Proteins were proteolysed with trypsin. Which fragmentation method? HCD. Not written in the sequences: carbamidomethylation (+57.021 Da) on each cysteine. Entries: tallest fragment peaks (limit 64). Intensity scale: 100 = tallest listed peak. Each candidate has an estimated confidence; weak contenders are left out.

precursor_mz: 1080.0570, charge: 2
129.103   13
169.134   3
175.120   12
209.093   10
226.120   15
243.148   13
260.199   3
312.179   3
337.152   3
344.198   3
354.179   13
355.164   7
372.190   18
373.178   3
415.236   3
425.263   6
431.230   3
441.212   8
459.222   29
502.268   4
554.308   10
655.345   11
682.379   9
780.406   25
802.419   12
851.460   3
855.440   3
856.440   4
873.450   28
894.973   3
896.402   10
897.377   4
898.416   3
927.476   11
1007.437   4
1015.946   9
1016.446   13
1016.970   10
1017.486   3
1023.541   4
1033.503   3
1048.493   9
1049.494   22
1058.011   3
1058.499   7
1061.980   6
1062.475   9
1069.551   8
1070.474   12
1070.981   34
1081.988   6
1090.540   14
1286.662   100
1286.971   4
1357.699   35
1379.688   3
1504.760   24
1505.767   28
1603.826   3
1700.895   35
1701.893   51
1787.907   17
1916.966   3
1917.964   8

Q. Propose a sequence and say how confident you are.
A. NKESPVFAPVYFPEELHR - 99%

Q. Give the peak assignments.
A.
y1: 175.12
b2-NH3: 226.12
b2: 243.15
y2: 312.18
a3: 344.20
b3-H2O: 354.18
b3-NH3: 355.16
b3: 372.19
internal PVFA: 415.24
y3: 425.26
a4: 431.23
b4-H2O: 441.21
b4: 459.22
y4: 554.31
b6: 655.35
y6: 780.41
b7: 802.42
b8-H2O: 855.44
b8: 873.45
y7: 927.48
y8: 1090.54
y10: 1286.66
y11: 1357.70
y12: 1504.76
y12 iso1: 1505.77
y13: 1603.83
y14: 1700.90
y14 iso1: 1701.89
y15: 1787.91
y16: 1916.97

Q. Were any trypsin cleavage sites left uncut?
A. 1 skipped, after K2.

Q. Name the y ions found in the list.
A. y1, y2, y3, y4, y6, y7, y8, y10, y11, y12, y13, y14, y15 and y16.

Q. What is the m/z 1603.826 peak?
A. m/z 1603.826, ion y13, the last 13 residues (VFAPVYFPEELHR), charge 1+.

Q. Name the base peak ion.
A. It is y10 at m/z 1286.662: the last 10 residues (PVYFPEELHR), charge 1+.